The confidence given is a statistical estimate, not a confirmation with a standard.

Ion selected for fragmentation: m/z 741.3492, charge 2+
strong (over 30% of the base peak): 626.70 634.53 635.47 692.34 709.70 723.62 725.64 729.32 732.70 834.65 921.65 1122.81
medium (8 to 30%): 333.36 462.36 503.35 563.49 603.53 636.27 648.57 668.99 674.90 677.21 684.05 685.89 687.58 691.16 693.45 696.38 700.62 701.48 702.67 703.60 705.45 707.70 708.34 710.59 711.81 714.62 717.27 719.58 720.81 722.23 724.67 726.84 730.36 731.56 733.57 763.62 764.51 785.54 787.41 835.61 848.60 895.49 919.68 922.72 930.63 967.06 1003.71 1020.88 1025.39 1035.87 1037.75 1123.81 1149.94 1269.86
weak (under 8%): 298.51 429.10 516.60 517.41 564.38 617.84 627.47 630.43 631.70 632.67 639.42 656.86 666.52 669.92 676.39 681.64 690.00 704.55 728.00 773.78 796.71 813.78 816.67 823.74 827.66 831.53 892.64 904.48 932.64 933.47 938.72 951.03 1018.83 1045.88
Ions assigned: y3 = 333.36, y4 = 462.36, y5 = 563.49, y5 13C = 564.38, b6-H2O = 630.43, y6 = 634.53, y12++ = 635.47, b6 = 648.57, b7 = 719.58, precursor-H2O++ = 732.70, y7 = 763.62, y7 13C = 764.51, y8-H2O = 816.67, b8-NH3 = 831.53, y8 = 834.65, y8 13C = 835.61, b8 = 848.60, b9 = 919.68, y9 = 921.65, y9 13C = 922.72, b10-NH3 = 1003.71, y11 = 1122.81, y11 13C = 1123.81, y12 = 1269.86
Candidates:
1. LVM[Oxidation]SNSAEATESAR	0.99
Calculated monoisotopic mass: 1480.6828 Da | Intensity explained: 35% | Bonds covered: 9 of 13 | Neutral mass: 1480.684 Da | Stretches of unproven order: L1-V2, S4-N5, S12-R14

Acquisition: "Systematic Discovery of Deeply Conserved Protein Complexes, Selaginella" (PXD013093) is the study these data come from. The material is from Selaginella moellendorffii. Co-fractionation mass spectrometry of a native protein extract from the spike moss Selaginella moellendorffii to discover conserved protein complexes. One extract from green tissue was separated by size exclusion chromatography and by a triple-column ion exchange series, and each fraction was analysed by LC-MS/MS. Native extract in Tris/NaCl/NP40 buffer; SEC or triple-column ion exchange (PolyWax, PolyWax, PolyCAT) HPLC fractionation; SP3 or ultrafiltration buffer exchange, reduction/alkylation, trypsin digest, C18 desalting; 75 min data-dependent LC-MS/MS on Orbitrap Fusion/Lumos. Conditions of this sample: run type: fraction series; material: green tissue; extract: native protein extract, size exclusion chromatography; fraction: SEC fraction 20. The digest was prepared with trypsin. Acquired on Orbitrap Fusion Lumos. Fragment m/z values are accurate only to about 0.5.